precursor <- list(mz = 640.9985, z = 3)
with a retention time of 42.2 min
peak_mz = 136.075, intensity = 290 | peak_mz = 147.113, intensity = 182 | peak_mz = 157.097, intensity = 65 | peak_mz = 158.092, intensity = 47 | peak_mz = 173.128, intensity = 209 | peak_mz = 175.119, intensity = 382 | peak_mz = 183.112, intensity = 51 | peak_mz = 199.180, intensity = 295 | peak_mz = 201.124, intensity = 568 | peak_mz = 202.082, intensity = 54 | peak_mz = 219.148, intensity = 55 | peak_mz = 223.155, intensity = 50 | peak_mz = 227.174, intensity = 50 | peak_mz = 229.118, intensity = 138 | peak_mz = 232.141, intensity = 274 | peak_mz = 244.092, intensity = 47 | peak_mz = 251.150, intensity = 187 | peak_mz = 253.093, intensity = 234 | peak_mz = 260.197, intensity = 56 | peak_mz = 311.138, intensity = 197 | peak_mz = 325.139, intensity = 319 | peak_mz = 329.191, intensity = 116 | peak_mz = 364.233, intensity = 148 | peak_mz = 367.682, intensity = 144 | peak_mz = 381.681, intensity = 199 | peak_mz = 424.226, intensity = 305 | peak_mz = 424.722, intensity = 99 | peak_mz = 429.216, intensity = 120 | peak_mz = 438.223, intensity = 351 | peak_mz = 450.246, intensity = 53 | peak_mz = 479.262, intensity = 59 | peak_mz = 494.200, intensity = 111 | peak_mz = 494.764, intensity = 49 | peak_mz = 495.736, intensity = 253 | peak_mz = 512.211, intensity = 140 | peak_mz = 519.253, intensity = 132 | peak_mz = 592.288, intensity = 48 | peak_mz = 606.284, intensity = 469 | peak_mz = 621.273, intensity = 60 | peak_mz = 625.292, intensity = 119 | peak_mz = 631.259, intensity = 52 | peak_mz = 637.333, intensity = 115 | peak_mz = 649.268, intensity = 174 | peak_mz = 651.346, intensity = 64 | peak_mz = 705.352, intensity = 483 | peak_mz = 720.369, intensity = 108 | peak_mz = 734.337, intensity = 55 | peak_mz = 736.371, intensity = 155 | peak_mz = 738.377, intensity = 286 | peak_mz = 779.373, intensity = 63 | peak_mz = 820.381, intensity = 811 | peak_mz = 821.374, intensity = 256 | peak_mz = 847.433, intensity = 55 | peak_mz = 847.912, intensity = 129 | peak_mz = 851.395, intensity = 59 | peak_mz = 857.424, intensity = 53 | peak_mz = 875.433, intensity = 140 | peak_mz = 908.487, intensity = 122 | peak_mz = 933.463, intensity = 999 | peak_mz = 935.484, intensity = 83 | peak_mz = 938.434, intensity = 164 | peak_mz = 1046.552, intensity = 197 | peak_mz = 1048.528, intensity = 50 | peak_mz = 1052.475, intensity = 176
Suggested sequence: ILHDTASHIIDVSSAEGR
Confidence in the match: very strong
Formula: C81H133N25O29
Calculated mass: 1919.9701 Da
Explained intensity: 55%
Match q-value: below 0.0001
Taxon: Dreissena polymorpha
Neutral mass: 1919.974 Da
Residues the ladder does not order: T5-A6, S14-E16
Peak assignments:
175.119 y1
232.141 y2
519.253 y5
606.284 y6
705.352 y7
820.381 y8
933.463 y9
1046.552 y10
779.373 y15^2+
847.912 y16^2+
227.174 b2
364.233 b3
479.262 b4
651.346 b6
738.377 b7
875.433 b8
438.223 b8^2+
494.764 b9^2+
158.092 y1-NH3
720.369 b7-H2O
857.424 b8-H2O
429.216 b8-H2O^2+
736.371 b14-H2O^2+
199.180 a2
223.155 internal LH-CO
251.150 internal LH
253.093 internal HD
Likely co-fragmented peptide: DLNSDTNAFQR, charge 2, m/z 640.80; its peaks: b2 229.118, y3 450.246, y7 851.395, y8 938.434, y9 1052.475

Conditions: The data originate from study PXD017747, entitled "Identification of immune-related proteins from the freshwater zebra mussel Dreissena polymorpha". The sample analysed here came from Dreissena polymorpha. The proteins were cleaved with trypsin. Instrument of acquisition: Q Exactive HF.